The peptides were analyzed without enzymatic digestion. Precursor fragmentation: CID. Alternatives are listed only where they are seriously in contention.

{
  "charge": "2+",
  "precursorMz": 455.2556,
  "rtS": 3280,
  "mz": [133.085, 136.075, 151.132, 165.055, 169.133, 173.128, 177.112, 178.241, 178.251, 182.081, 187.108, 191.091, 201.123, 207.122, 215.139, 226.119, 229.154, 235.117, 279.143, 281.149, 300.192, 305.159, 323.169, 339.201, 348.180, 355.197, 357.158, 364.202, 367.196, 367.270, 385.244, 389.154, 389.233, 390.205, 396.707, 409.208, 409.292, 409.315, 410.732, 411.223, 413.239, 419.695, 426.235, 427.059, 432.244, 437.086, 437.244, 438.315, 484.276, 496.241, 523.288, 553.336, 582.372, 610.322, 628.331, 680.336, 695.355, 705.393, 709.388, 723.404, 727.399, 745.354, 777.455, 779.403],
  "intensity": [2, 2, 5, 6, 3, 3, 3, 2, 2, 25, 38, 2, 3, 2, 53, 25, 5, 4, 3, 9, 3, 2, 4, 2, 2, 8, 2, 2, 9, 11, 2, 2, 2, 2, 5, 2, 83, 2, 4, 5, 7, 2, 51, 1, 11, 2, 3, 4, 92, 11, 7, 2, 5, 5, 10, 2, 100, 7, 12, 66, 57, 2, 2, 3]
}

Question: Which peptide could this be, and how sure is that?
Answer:
* SLPQPSIPA (very high, 99%)

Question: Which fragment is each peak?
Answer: 187.11 (y2), 300.19 (y3), 484.28 (y5), 709.39 (y7), 201.12 (b2), 426.24 (b4), 523.29 (b5), 610.32 (b6), 723.40 (b7), 409.21 (b4-NH3), 705.39 (b7-H2O), 173.13 (a2), 323.17 (internal-PQP), 339.20 (internal-LPQ)
Probably mixed in: IADISQVY/2 at m/z 454.74, with 182.08 (y1), 281.15 (y2), 413.24 (b4), 496.24 (y4), 628.33 (b6), 727.40 (b7)